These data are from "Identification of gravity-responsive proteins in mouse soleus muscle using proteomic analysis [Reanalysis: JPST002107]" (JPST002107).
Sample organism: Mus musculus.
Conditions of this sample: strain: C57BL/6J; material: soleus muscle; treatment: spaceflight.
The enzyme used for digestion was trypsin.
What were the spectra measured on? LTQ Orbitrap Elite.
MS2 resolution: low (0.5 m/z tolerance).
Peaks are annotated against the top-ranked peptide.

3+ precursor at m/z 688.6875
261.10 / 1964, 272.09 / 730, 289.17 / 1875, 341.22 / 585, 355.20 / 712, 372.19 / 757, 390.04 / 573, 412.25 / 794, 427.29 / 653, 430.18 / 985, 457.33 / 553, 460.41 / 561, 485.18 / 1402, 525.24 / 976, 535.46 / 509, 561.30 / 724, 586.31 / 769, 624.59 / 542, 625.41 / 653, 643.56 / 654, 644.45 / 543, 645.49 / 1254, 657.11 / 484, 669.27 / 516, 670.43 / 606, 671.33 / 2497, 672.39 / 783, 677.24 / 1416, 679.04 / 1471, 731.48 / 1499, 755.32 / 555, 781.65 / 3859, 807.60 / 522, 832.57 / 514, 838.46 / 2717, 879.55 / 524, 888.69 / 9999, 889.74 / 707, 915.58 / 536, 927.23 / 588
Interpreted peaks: y4 535.46, y8 2+ 525.24, y13 2+ 781.65, y15 2+ 888.69, b2 289.17, b3 390.04, b3-H2O 372.19, b4-H2O 485.18, b5-H2O 586.31, a2 261.10
Interpretation: [+57.0215]-C[+57.0215]ATITPDEARVEEFKLK
Reliability: 0.70
Observed mass: 2063.041 Da